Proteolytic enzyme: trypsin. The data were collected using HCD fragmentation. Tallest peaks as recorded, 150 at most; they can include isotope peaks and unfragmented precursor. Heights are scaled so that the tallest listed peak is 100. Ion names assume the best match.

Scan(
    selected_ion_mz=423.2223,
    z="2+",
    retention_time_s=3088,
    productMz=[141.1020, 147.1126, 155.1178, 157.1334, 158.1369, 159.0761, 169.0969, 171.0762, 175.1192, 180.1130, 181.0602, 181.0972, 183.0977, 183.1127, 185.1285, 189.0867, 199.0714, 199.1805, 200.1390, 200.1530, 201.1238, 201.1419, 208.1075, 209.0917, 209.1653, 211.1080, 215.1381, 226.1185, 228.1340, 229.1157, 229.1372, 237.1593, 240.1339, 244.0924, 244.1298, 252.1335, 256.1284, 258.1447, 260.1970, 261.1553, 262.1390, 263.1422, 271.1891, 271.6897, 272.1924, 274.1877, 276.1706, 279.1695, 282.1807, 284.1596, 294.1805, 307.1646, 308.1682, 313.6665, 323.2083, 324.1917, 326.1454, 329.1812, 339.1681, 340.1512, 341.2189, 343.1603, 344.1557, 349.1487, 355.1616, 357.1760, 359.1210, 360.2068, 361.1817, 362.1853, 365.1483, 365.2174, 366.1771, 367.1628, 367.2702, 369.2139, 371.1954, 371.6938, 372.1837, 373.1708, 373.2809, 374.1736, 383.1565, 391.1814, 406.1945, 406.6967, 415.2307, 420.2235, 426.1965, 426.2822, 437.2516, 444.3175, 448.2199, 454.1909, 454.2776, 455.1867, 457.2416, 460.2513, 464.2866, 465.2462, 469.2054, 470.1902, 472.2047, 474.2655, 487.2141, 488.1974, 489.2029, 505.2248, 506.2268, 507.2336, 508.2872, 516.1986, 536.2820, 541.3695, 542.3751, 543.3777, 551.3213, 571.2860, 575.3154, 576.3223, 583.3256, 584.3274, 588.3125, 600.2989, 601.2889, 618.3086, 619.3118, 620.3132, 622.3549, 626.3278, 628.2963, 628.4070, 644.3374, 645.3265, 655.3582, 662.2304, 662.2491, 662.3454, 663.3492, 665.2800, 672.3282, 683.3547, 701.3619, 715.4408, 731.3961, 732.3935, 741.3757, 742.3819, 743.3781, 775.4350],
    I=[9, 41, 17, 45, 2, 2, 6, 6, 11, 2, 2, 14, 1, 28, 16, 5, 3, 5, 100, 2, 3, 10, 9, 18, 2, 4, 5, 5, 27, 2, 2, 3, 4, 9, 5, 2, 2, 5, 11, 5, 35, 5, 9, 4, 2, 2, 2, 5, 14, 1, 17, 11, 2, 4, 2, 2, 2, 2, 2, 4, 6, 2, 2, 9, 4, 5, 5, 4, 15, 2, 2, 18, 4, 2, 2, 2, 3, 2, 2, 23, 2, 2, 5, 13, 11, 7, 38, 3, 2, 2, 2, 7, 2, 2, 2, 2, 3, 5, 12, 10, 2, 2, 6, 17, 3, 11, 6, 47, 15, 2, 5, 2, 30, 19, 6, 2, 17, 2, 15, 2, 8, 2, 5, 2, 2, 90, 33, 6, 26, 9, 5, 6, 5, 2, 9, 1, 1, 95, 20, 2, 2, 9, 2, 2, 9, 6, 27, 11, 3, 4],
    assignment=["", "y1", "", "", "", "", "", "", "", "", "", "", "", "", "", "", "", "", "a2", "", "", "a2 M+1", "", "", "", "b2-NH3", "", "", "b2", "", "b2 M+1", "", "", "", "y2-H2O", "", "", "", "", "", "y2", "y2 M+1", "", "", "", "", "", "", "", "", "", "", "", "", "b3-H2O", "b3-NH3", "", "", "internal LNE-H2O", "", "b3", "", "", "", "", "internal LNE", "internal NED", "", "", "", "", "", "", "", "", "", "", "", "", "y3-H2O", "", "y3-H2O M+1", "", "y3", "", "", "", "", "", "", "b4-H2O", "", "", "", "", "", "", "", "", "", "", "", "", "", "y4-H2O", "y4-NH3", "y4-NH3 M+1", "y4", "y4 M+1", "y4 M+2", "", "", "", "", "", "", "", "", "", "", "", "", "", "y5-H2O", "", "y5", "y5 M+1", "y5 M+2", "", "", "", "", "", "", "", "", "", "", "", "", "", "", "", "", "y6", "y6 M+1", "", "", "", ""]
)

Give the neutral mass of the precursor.
M = (m/z − 1.00728) × 2 = 844.430 Da.

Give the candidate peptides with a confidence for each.
NLLNEDK
Estimated confidence: near certain, 99%
Another precursor seems to contribute: ESSPAIIK [z=2] - y2 260.1970, y3 373.2809, y4 444.3175, b5 472.2047, y5 541.3695